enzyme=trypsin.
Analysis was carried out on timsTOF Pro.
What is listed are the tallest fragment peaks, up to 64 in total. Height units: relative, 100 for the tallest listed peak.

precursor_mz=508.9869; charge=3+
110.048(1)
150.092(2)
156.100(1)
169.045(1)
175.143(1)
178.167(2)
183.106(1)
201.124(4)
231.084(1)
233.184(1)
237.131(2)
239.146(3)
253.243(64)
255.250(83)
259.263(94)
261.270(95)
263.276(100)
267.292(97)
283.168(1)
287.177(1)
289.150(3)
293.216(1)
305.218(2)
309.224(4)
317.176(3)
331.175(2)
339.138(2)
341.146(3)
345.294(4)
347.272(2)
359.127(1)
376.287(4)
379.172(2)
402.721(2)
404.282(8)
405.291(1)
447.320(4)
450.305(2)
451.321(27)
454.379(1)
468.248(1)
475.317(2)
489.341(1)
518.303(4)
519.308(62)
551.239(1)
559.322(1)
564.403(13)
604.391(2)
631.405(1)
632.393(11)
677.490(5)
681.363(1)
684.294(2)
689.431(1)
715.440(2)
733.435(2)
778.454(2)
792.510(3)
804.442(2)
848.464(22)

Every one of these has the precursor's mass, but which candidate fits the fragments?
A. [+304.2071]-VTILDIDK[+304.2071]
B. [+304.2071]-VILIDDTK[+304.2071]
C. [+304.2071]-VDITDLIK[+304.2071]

Candidate C. Count of matched b and y ions: 2 for A, 2 for B and 9 for C.

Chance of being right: 0.99
Marked peaks:
a(1)	376.287
b(1)	404.282
y(1)	451.321
b(2)	519.308
y(2)	564.403
a(3)	604.391
b(3)	632.393
y(3)	677.490
b(4)-18	715.440
b(4)	733.435
y(4)	792.510
b(5)	848.464